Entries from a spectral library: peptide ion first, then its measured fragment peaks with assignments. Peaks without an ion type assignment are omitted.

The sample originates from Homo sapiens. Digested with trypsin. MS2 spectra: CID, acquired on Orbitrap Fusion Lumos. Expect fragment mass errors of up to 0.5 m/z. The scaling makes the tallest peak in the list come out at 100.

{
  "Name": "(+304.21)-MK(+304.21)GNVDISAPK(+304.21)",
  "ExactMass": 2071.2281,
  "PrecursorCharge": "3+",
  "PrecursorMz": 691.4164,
  "peakList": [[451.29, 8, "y1"], [520.48, 7, "b4(2+)"], [548.38, 89, "y2"], [549.38, 13, "y2 isotope"], [569.95, 17, "b5(2+)"], [619.33, 10, "y3"], [627.47, 100, "b6(2+)"], [683.86, 20, "b7(2+)"], [685.55, 13, "parent-H2O(3+)"], [706.42, 22, "y4"], [707.41, 4, "y4 isotope"], [727.48, 36, "b8(2+)"], [754.00, 38, "b9-H2O(2+)"], [763.02, 68, "b9(2+)"], [819.50, 37, "y5"], [820.53, 7, "y5 isotope"], [934.52, 7, "y6"], [1524.82, 4, "b9"]]
}
Assignment confidence: 99%

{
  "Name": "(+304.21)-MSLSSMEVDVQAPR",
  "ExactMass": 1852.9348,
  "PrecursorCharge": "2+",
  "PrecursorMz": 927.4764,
  "peakList": [[408.29, 7, "a1"], [436.24, 21, "b1"], [523.32, 12, "b2"], [570.32, 100, "y5"], [571.28, 11, "y5 isotope"], [636.38, 17, "b3"], [685.40, 16, "y6"], [723.35, 11, "b4"], [784.38, 21, "y7"], [810.35, 11, "b5"], [913.48, 13, "y8"], [918.63, 30, "parent-H2O(2+)"], [1044.50, 8, "y9"], [1070.51, 22, "b7"], [1131.59, 19, "y10"], [1169.65, 11, "b8"], [1218.66, 39, "y11"], [1219.72, 7, "y11 isotope"], [1284.63, 97, "b9"], [1285.63, 20, "b9 isotope"], [1331.62, 14, "y12"], [1383.69, 8, "b10"], [1418.74, 37, "y13"], [1419.73, 10, "y13 isotope"], [1511.78, 10, "b11"], [1582.84, 9, "b12"]]
}
Assignment confidence: 99%

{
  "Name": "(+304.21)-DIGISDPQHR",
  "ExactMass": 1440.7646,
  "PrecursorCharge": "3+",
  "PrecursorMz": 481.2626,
  "peakList": [[175.07, 7, "y1"], [269.28, 85, "y4(2+)"], [312.17, 10, "y2"], [326.83, 9, "y5(2+)"], [370.29, 43, "y6(2+)"], [386.73, 7, "b5-H2O(2+)"], [420.25, 23, "b1"], [426.88, 9, "y7(2+)"], [440.21, 8, "y3"], [453.25, 29, "b6(2+)"], [455.34, 7, "y8(2+)"], [475.29, 48, "parent-H2O(3+)"], [511.88, 32, "y9(2+)"], [533.31, 8, "b2"], [537.28, 68, "y4"], [538.32, 14, "y4 isotope"], [590.31, 100, "b3"], [591.31, 14, "b3 isotope"], [652.34, 19, "y5"], [703.44, 33, "b4"], [739.35, 45, "y6"], [740.25, 18, "y6 isotope"], [905.48, 34, "b6"], [906.56, 8, "b6 isotope"]]
}
Assignment confidence: 99%

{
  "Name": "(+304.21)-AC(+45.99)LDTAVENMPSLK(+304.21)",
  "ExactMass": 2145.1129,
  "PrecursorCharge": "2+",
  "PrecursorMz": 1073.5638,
  "peakList": [[451.33, 32, "y1"], [525.35, 10, "b2"], [748.52, 100, "y4"], [749.54, 63, "y4 isotope"], [753.32, 35, "b4"], [854.41, 17, "b5"], [879.60, 25, "y5"], [880.51, 11, "y5 isotope"], [925.43, 21, "b6"], [993.62, 20, "y6"], [1024.50, 37, "b7"], [1122.65, 26, "y7"], [1153.50, 18, "b8"], [1154.55, 13, "b8 isotope"], [1221.65, 25, "y8"], [1222.73, 12, "y8 isotope"], [1267.58, 22, "b9"], [1292.66, 16, "y9"], [1393.90, 23, "y10"], [1398.63, 51, "b10"], [1678.78, 11, "b13-NH3"]]
}
Assignment confidence: 99%

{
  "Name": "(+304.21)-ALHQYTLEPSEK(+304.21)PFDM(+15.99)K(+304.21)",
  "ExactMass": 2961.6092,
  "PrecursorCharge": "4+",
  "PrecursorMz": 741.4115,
  "peakList": [[377.84, 15, "b4(2+)"], [459.33, 9, "b5(2+)"], [479.33, 4, "y5(2+)"], [509.84, 10, "b6(2+)"], [557.46, 13, "b7-H2O(2+)"], [566.48, 8, "b7(2+)"], [568.35, 17, "y9(3+)"], [626.43, 6, "b3"], [631.04, 80, "b8(2+)"], [669.53, 17, "b12(3+)"], [679.62, 3, "b9(2+)"], [787.66, 3, "b11(2+)"], [852.16, 100, "y9(2+)"], [907.57, 7, "y10-H2O(2+)"], [916.67, 17, "y10(2+)"], [957.49, 9, "y5"], [958.52, 5, "y5 isotope"], [973.22, 11, "y11(2+)"], [1003.71, 4, "b12(2+)"], [1023.82, 11, "y12(2+)"], [1105.47, 11, "y13(2+)"], [1260.68, 4, "b8"]]
}
Assignment confidence: 99%